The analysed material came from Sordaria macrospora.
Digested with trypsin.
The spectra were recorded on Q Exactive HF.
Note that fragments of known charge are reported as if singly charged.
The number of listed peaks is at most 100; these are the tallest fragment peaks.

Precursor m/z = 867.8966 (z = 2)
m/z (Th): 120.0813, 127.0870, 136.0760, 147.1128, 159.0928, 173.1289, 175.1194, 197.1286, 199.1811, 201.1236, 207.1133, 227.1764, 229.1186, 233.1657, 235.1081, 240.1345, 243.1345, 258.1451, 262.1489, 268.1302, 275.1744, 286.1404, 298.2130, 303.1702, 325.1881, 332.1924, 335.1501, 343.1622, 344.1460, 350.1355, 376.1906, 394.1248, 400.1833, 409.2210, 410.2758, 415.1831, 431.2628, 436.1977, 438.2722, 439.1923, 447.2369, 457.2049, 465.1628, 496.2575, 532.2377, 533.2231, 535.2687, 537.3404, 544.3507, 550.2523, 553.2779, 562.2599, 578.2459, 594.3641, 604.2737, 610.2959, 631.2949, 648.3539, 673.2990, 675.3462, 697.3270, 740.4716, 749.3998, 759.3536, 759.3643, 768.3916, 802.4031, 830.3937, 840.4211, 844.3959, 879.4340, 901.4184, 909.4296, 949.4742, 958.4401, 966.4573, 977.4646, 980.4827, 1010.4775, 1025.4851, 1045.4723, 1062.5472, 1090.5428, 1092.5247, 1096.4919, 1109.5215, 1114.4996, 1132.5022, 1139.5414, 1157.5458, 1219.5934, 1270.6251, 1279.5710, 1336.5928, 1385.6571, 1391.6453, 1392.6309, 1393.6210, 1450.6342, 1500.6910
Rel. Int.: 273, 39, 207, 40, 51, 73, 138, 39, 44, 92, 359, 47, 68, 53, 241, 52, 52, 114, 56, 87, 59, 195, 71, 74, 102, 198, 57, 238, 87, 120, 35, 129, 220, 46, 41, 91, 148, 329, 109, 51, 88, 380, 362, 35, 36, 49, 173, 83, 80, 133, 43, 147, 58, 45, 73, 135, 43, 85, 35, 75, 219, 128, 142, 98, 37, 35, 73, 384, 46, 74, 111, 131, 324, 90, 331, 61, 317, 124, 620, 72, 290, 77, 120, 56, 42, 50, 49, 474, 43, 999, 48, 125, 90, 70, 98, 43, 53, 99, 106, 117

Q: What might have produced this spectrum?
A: AYN[Deamidated]DIFTC[Carbamidomethyl]TLVTC[Carbamidomethyl]R
Confidence in the match: almost certain, 99%

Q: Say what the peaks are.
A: 175.1194 is y1 | 335.1501 is y2 | 436.1977 is y3 | 535.2687 is y4 | 648.3539 is y5 | 749.3998 is y6 | 909.4296 is y7 | 1010.4775 is y8 | 1157.5458 is y9 | 1270.6251 is y10 | 1385.6571 is y11 | 1500.6910 is y12 | 235.1081 is b2 | 350.1355 is b3 | 465.1628 is b4 | 578.2459 is b5 | 1139.5414 is y9-18 | 207.1133 is a2 | 550.2523 is a5 | 344.1460 is int(N[Deamidated]DI) | 394.1248 is int(YN[Deamidated]D) | 120.0813 is immonium F | 136.0760 is immonium Y

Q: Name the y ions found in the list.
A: y1, y2, y3, y4, y5, y6, y7, y8, y9, y10, y11 and y12.

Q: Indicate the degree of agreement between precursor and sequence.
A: Theoretical m/z 867.8949; mass error +1.9 ppm.

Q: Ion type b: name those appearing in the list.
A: b2, b3, b4 and b5.